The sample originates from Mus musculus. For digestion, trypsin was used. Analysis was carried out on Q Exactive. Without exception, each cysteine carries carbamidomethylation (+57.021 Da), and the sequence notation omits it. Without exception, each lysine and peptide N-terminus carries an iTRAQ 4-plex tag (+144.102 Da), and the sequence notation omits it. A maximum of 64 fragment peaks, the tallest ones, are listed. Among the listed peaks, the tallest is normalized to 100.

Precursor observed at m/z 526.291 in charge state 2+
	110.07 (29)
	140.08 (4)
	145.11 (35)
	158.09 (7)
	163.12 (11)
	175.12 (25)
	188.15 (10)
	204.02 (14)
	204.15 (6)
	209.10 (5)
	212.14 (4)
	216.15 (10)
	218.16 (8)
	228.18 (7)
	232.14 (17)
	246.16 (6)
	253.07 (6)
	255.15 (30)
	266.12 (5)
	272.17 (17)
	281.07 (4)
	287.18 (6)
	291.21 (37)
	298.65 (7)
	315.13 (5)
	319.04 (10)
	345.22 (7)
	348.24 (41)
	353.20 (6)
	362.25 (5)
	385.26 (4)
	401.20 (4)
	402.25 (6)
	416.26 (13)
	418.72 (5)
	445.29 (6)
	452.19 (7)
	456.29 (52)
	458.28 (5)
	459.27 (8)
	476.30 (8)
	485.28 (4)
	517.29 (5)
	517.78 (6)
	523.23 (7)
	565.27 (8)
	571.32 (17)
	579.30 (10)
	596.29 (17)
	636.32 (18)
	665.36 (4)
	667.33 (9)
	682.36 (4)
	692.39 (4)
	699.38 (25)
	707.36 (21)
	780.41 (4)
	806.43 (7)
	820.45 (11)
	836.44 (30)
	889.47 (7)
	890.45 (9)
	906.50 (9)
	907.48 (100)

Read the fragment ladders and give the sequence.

At charge 2+, a precursor m/z of 526.291 gives a neutral mass of 1050.567 Da.

y series, reading in from the C-terminus, initial value water plus a proton (19.018):
y1 175.12: +156.10 = R
y2 272.17: +97.05 = P
y3 385.26: +113.09 = L/I
y4 456.29: +71.03 = A
y5 571.32: +115.03 = D
y6 699.38: +128.06 = Q
y7 836.44: +137.06 = H
Gap between the last y ion and the whole peptide (MH+): 215.13 = A with the terminal +144.10

b series, read from the N-terminus, beginning at a proton (1.007):
b1 216.15: +215.14 = A with the terminal +144.10
b2 353.20: +137.05 = H
b4 596.29: +243.09 = a gap that fits D + Q, or E + N, or G + W (order open)
b5 667.33: +71.04 = A
b6 780.41: +113.08 = L/I
The whole peptide (MH+ - H2O) lies 253.15 above the last b ion, matching a gap that fits P + R (order open)

AHQDALPR matches; calculated mass 1050.569 Da. The ladders do not distinguish L from I.

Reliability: firm
Interpreted peaks: 175.12 is y1; 272.17 is y2; 385.26 is y3; 456.29 is y4; 571.32 is y5; 699.38 is y6; 836.44 is y7; 418.72 is y7^2+; 216.15 is b1; 353.20 is b2; 596.29 is b4; 298.65 is b4^2+; 667.33 is b5; 780.41 is b6; 158.09 is y1-NH3; 255.15 is y2-NH3; 682.36 is y6-NH3; 188.15 is a1; 517.29 is precursor-H2O^2+; 517.78 is precursor-NH3^2+; 315.13 is int. QDA; 452.19 is int. HQDA; 110.07 is immonium H; 145.11 is tag ion